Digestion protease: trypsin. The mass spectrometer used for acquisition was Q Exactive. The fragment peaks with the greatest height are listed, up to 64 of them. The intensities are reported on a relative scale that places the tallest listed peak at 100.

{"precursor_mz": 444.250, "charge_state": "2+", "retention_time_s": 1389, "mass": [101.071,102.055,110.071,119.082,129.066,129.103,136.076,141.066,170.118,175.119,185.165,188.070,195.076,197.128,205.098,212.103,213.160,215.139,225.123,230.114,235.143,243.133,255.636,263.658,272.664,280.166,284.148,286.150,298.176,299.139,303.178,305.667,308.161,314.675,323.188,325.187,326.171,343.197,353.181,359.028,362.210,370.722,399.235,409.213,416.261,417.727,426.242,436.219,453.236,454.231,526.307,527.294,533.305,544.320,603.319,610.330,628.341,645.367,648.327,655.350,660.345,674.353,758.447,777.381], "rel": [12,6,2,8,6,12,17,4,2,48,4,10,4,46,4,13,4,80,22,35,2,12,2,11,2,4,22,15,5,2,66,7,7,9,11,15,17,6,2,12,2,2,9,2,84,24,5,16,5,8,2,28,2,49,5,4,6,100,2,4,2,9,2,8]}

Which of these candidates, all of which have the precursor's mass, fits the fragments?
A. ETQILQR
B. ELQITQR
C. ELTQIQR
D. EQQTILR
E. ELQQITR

Answer C: ELTQIQR.

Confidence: 99%
Peaks accounted for:
- 101.071: immonium Q
- 102.055: a1
- 175.119: y1
- 212.103: int. TQ-H2O
- 215.139: a2
- 225.123: b2-H2O
- 230.114: int. TQ
- 243.133: b2
- 272.664: y4^2
- 286.150: y2-NH3
- 303.178: y2
- 314.675: y5-NH3^2
- 323.188: y5^2
- 325.187: int. LTQ-H2O
- 326.171: b3-H2O
- 343.197: int. LTQ
- 370.722: y6-H2O^2
- 399.235: y3-NH3
- 416.261: y3
- 454.231: b4-H2O
- 526.307: y4-H2O
- 527.294: y4-NH3
- 544.320: y4
- 628.341: y5-NH3
- 645.367: y5
- 758.447: y6